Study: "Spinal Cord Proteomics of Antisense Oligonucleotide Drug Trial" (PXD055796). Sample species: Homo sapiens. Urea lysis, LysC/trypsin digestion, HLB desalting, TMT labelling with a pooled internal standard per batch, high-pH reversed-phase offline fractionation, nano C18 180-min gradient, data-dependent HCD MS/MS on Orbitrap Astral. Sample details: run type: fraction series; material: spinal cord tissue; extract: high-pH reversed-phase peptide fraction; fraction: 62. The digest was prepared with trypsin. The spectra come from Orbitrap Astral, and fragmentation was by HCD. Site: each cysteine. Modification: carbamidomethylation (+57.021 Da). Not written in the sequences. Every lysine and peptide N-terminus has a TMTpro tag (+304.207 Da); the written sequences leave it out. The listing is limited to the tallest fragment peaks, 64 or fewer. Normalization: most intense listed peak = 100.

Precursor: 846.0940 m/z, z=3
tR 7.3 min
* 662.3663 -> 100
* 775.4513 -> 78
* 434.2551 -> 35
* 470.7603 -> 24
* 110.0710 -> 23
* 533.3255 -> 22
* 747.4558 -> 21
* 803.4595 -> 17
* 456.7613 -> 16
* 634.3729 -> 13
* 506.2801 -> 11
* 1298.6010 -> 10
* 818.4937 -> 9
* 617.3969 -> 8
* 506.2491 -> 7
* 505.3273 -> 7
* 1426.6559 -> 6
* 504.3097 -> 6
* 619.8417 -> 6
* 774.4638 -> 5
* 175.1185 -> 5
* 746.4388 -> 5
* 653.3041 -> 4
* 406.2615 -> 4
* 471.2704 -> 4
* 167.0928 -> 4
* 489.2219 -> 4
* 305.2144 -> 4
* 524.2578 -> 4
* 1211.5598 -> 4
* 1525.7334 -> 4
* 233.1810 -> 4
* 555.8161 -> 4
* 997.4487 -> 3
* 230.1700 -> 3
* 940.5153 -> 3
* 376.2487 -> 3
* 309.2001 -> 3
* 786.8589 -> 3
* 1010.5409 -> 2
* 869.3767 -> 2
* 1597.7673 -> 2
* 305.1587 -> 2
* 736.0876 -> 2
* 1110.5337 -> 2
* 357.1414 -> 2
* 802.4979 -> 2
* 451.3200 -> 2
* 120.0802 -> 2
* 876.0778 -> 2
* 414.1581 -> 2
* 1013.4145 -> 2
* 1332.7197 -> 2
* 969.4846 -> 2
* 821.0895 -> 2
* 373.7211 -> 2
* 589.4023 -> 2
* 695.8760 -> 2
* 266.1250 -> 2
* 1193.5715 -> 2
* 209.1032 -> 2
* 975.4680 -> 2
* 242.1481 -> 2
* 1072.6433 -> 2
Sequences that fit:
* AQLEGHAVQSTLQSEEW[Oxidation]FR [likely, 75%]
Observed mass: 2535.260 Da
Peaks accounted for: b6++ = 470.7603, immonium H = 110.0710, b5 = 803.4595, b7++ = 506.2801, y10 = 1298.6010, b3 = 617.3969, y3-H2O = 506.2491, y11 = 1426.6559, b2 = 504.3097, b9++ = 619.8417, y1 = 175.1185, b4 = 746.4388, y4 = 653.3041, intact tag = 305.2144, y3 = 524.2578, y9 = 1211.5598, y12 = 1525.7334, b8++ = 555.8161, y7 = 997.4487, b6 = 940.5153, b1 = 376.2487, y6 = 869.3767, y2-NH3 = 305.1587, y8 = 1110.5337, immonium F = 120.0802, a3 = 589.4023, internal GHA = 266.1250, y9-H2O = 1193.5715